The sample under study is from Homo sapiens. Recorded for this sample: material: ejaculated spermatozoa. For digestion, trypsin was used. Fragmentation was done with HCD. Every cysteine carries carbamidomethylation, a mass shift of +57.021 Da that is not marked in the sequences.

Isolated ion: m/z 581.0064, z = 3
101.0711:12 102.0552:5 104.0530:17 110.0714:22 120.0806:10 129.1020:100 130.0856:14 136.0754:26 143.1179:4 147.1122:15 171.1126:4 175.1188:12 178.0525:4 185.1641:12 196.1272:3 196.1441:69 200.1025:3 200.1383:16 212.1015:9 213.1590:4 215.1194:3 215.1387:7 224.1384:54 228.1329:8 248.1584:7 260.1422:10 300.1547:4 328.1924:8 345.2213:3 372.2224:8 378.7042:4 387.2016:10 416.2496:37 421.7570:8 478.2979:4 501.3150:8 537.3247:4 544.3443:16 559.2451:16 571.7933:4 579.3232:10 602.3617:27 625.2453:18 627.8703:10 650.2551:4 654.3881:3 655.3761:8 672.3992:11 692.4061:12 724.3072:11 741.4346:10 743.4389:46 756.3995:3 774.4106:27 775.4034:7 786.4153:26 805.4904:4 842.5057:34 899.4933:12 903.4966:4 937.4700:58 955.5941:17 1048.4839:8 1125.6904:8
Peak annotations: {"101.0711": "Imm-Q", "102.0552": "Imm-E", "104.0530": "Imm-M", "129.1020": "y1-H2O", "130.0856": "y1-NH3", "147.1122": "y1", "248.1584": "y2", "260.1422": "b2", "300.1547": "LEG internal", "328.1924": "y6-NH3++", "372.2224": "y7++", "416.2496": "y4", "421.7570": "y8++", "478.2979": "y9++", "537.3247": "y15+++", "544.3443": "y5", "627.8703": "y12++", "654.3881": "y6-H2O", "655.3761": "y6-NH3", "672.3992": "y6", "741.4346": "y14++", "743.4389": "y7", "786.4153": "b7", "805.4904": "y15++", "842.5057": "y8", "899.4933": "b8", "955.5941": "y9", "1125.6904": "y11"}
Call: MKNLEGIIVAQKPATK, near certain, 99%
Modified residues: none
Molecular formula: C77H137N21O22S
Share of listed intensity explained: 48%
Protein match: Transmembrane and coiled-coil domain-containing protein 2 (TMCO2, Q7Z6W1)
Observed mass: 1739.997 Da
Residues the ladder does not order: N3-L4, G6-I7, P13-A14